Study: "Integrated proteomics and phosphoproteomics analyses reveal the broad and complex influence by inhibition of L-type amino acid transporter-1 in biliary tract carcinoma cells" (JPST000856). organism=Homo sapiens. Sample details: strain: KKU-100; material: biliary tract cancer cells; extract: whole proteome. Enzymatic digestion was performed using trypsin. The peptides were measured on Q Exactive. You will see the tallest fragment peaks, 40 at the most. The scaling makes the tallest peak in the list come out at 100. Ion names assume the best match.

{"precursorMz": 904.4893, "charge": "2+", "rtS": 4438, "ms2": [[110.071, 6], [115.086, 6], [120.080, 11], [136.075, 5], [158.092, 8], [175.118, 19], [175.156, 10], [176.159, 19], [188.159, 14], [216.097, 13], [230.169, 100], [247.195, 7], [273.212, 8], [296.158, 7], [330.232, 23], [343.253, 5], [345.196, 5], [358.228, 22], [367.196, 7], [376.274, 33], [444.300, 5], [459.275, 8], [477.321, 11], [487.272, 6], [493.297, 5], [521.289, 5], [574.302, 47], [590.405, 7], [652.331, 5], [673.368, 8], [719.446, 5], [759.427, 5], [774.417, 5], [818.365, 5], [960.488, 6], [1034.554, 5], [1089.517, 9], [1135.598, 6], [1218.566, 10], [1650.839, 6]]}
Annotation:
mz,ion
376.274,y1 +K(tmt)
477.321,y2 +T
590.405,y3 +L
719.446,y4 +E
1034.554,y7 +GEE
1135.598,y8 +T
358.228,b1 +(tmt)-Q
459.275,b2 +T
574.302,b3 +D
673.368,b4 +V
774.417,b5 +T
960.488,b7 +GE
1089.517,b8 +E
1218.566,b9 +E
330.232,a1
230.169,whole tag
Proposed sequence: (tmt)-QTDVTGEEELTK(tmt) (99%)
Modifications: a TMT 6/10/11-plex tag on the N-terminus and a TMT 6/10/11-plex tag on K12
Calculated mass: 1806.9617 Da
Error: +1.3 ppm